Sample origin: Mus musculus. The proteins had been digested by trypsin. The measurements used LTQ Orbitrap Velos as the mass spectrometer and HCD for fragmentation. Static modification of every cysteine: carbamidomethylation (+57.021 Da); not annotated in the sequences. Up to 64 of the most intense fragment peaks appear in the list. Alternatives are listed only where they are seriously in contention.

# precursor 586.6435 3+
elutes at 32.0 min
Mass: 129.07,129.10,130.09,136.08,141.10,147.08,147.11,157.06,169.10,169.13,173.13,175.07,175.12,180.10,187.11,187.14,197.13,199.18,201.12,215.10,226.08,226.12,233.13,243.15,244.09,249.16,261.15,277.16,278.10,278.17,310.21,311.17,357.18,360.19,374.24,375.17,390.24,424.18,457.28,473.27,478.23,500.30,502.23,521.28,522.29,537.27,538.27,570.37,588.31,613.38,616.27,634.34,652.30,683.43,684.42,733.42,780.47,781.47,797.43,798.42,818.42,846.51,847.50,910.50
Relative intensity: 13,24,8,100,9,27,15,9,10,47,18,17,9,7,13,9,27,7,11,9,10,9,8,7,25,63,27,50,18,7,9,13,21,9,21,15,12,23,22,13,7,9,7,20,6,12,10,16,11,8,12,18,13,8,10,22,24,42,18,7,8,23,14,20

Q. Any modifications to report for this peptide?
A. Yes (oxidation on M12).

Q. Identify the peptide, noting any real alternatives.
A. SSSIYNPVIYIM(ox)LNK - almost certain

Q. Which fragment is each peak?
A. 129.10 -> y1-H2O, 130.09 -> y1-NH3, 136.08 -> imm(Y), 147.08 -> a2, 147.11 -> y1, 157.06 -> b2-H2O, 175.07 -> b2, 243.15 -> y2-H2O, 261.15 -> y2, 310.21 -> int. PVI, 311.17 -> int. NPV, 357.18 -> b4-H2O, 374.24 -> y3, 375.17 -> int. M(ox)LN, 390.24 -> int. IYI, 457.28 -> y4-CH4SO, 473.27 -> int. PVIY, 478.23 -> int. SIYN, 521.28 -> y4, 537.27 -> int. IYIM(ox), 652.30 -> b6, 733.42 -> y6-CH4SO, 797.43 -> y6, 846.51 -> y7-CH4SO, 910.50 -> y7